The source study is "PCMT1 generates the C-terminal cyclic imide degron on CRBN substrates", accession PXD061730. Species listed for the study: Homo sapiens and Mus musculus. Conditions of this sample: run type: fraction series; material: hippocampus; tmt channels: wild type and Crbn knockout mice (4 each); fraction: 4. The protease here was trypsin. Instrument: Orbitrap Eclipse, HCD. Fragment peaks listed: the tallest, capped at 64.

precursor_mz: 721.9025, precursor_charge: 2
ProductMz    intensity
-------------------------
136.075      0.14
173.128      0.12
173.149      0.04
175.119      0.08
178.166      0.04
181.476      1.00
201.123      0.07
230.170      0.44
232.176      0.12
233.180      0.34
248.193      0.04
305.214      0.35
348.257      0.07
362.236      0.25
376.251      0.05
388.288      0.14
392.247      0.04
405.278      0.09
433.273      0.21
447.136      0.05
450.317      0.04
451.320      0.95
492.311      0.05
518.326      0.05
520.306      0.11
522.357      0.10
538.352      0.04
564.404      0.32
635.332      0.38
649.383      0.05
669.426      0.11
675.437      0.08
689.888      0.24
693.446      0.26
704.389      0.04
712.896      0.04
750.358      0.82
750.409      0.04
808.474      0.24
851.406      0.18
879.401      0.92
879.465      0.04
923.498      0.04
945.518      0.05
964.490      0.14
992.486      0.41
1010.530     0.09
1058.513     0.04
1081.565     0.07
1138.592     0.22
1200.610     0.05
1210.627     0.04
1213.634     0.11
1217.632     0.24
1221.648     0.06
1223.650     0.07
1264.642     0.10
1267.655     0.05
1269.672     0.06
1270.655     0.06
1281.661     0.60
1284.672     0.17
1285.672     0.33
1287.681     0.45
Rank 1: (+304.21)-GASDDEIK(+304.21)
ID confidence: 99%
Molecular formula: C49[13C]14H105N11[15N]4O22
Calculated mass: 1441.7910 Da
Precursor mass error: -0.4 ppm
Matched intensity: 49%
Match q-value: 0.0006
Source protein: DnaJ homolog subfamily B member 1 (Dnajb1, Q9QYJ3)
Location: 14-21
Neutral mass: 1441.790 Da
Order not fixed by the main ion series: none
Annotated peaks: 305.21 intact tag, 362.24 b1, 405.28 a2, 433.27 b2, 447.14 int SDDE, 451.32 y1, 492.31 a3, 520.31 b3, 564.40 y2, 635.33 b4, 675.44 y3-H2O, 693.45 y3, 712.90 prec-H2O 2+, 750.36 b5, 808.47 y4, 851.41 a6, 879.40 b6, 923.50 y5, 964.49 a7, 992.49 b7, 1010.53 y6, 1081.57 y7